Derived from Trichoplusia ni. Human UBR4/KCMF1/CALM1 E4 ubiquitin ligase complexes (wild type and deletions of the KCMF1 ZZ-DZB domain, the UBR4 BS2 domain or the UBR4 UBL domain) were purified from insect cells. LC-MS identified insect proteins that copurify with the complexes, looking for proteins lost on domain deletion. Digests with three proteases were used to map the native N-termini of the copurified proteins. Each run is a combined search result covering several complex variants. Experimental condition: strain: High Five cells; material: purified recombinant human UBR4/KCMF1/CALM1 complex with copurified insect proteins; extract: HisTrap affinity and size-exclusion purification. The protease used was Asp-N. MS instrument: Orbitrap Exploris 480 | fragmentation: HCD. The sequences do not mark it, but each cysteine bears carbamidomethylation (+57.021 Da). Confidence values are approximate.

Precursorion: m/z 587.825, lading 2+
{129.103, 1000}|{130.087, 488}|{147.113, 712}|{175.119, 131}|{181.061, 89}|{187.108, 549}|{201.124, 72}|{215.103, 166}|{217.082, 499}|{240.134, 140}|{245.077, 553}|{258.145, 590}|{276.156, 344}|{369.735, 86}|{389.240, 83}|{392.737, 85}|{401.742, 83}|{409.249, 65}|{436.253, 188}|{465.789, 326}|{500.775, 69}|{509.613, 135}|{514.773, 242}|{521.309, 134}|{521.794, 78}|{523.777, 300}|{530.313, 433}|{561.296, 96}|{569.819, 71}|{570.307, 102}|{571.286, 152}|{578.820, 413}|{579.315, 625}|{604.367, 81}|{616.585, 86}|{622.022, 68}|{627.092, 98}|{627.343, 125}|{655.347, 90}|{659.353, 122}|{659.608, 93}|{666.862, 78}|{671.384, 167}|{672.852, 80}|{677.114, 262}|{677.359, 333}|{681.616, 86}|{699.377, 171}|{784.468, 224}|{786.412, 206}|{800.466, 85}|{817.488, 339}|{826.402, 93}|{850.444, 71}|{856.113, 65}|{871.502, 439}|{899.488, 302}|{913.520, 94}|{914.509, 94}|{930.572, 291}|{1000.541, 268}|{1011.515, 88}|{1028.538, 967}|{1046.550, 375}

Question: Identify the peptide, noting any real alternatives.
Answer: {"DELGRKSIEK": "high"}

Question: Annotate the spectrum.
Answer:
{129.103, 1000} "y1-18"|{130.087, 488} "y1-17"|{147.113, 712} "y1"|{175.119, 131} "n/a"|{181.061, 89} "n/a"|{187.108, 549} "n/a"|{201.124, 72} "internal SI"|{215.103, 166} "n/a"|{217.082, 499} "a2"|{240.134, 140} "n/a"|{245.077, 553} "b2"|{258.145, 590} "y2-18"|{276.156, 344} "y2"|{369.735, 86} "n/a"|{389.240, 83} "y3"|{392.737, 85} "n/a"|{401.742, 83} "n/a"|{409.249, 65} "y7(2+)"|{436.253, 188} "n/a"|{465.789, 326} "y8(2+)"|{500.775, 69} "n/a"|{509.613, 135} "n/a"|{514.773, 242} "b9(2+)"|{521.309, 134} "y9-18(2+)"|{521.794, 78} "y9-17(2+)"|{523.777, 300} "n/a"|{530.313, 433} "y9(2+)"|{561.296, 96} "n/a"|{569.819, 71} "n/a"|{570.307, 102} "n/a"|{571.286, 152} "b5"|{578.820, 413} "prec-18(2+)"|{579.315, 625} "prec-17(2+)"|{604.367, 81} "y5"|{616.585, 86} "n/a"|{622.022, 68} "n/a"|{627.092, 98} "n/a"|{627.343, 125} "n/a"|{655.347, 90} "n/a"|{659.353, 122} "n/a"|{659.608, 93} "n/a"|{666.862, 78} "n/a"|{671.384, 167} "a6"|{672.852, 80} "n/a"|{677.114, 262} "n/a"|{677.359, 333} "n/a"|{681.616, 86} "n/a"|{699.377, 171} "b6"|{784.468, 224} "n/a"|{786.412, 206} "b7"|{800.466, 85} "y7-17"|{817.488, 339} "y7"|{826.402, 93} "n/a"|{850.444, 71} "n/a"|{856.113, 65} "n/a"|{871.502, 439} "a8"|{899.488, 302} "b8"|{913.520, 94} "n/a"|{914.509, 94} "n/a"|{930.572, 291} "y8"|{1000.541, 268} "a9"|{1011.515, 88} "b9-17"|{1028.538, 967} "b9"|{1046.550, 375} "n/a"